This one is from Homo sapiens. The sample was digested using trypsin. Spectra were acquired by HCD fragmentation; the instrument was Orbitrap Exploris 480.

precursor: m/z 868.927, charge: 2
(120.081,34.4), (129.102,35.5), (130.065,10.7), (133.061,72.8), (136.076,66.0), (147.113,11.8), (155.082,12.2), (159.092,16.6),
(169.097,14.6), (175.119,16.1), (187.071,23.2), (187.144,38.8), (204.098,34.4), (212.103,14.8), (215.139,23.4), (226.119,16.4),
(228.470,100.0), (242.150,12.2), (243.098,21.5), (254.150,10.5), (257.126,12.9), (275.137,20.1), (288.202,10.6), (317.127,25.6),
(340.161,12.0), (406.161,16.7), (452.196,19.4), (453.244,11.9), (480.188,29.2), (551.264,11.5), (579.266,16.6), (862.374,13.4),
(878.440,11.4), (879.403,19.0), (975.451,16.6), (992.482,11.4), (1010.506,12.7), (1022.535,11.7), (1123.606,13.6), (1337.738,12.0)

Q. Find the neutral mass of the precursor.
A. Mass (neutral) 1735.839 Da, computed as (m/z − 1.00728) × 2.

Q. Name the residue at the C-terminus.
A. N, that is, asparagine.

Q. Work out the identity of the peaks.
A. y1 = 133.061 | imm. Y = 136.076 | y2 = 204.098 | b4 = 480.188 | b3 = 317.127 | y2-NH3 = 187.071 | y3 = 275.137 | a4 = 452.196 | b8-NH3 = 975.451 | b5 = 579.266 | imm. W = 159.092 | y3-H2O = 257.126 | a5 = 551.264 | b8 = 992.482

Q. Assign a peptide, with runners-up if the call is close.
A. VCNYVNWIQQTIAAN 0.99

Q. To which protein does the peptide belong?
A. Trypsin (P00761, Sus scrofa), residues 217 to 231.